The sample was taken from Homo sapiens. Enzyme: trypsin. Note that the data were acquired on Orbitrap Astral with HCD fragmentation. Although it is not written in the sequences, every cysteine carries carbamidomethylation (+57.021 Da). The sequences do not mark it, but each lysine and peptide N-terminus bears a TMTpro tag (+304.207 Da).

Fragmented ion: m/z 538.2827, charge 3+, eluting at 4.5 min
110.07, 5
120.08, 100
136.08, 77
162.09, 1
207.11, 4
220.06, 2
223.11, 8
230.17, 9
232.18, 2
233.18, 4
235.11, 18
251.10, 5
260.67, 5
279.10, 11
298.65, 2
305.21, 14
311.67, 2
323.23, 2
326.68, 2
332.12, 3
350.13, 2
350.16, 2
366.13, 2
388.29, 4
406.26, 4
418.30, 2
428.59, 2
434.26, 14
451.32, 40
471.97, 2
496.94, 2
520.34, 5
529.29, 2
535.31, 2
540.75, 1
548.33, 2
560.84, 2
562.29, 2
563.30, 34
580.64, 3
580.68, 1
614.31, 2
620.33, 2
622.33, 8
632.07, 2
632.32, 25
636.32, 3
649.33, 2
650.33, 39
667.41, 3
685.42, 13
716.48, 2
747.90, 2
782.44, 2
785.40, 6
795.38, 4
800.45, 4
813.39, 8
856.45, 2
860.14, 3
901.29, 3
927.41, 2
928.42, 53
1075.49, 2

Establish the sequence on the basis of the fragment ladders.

The precursor ion at m/z 538.2827 carries charge 3+, so its neutral mass is 1611.826 Da.

y ladder (C-terminus first), start = water + proton (19.018):
y1 451.32: +432.30 = K(+304.21)
y3 685.42: +234.10 = a gap, perhaps A + Y, or F + S, or H + P
y4 800.45: +115.03 = D
Gap between the last y ion and the whole peptide (MH+): 812.38 = a stretch of undetermined residues

Starting from a proton (1.007), the b series reads from the N-terminus:
b1 434.26: +433.25 = E with the terminal +304.21
b2 563.30: +129.04 = E
b3 650.33: +87.03 = S
b4 813.39: +163.06 = Y
b5 928.42: +115.03 = D
b6 1075.49: +147.07 = F
Last b ion to whole peptide (MH+, less water): 519.33 = a gap, perhaps K(+304.21) + S

From b 1075.49, y 451.32 and the neutral mass: 87.03 = S

The matched sequence, EESYDFSK, has a theoretical mass of 1611.828 Da.

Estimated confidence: 99%
Peak labels:
imm(F): 120.08
imm(Y): 136.08
FS-CO internal: 207.11
SY-CO internal: 223.11
FS internal: 235.11
SY internal: 251.10
y2-H2O++: 260.67
YD internal: 279.10
cleaved tag: 305.21
DFS-H2O internal: 332.12
DFS internal: 350.13
SYD internal: 366.13
a1: 406.26
b1: 434.26
y1: 451.32
y2-H2O: 520.34
a2: 535.31
b2: 563.30
a3: 622.33
b3-H2O: 632.32
b3: 650.33
y3-H2O: 667.41
y3: 685.42
y4-H2O: 782.44
a4: 785.40
b4-H2O: 795.38
y4: 800.45
b4: 813.39
b5: 928.42
b6: 1075.49